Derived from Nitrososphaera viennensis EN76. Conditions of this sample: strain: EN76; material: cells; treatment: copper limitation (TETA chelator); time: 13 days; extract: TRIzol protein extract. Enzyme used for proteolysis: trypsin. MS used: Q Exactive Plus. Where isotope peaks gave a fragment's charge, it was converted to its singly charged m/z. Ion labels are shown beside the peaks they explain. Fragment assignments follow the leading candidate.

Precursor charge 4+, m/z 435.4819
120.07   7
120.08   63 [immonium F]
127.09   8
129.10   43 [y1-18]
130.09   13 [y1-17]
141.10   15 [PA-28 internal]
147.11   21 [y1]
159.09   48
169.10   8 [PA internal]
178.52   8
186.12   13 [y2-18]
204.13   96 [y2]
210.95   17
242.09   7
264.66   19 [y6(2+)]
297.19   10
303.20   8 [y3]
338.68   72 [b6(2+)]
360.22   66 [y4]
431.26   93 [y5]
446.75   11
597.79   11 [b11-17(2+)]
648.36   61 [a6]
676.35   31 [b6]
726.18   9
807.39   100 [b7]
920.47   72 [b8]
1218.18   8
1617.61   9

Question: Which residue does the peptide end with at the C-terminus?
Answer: It is lysine (K).

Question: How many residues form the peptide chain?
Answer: 17 amino acid residues.

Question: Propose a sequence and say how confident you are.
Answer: GRDLPHMLFSGPAGVGK [0.99]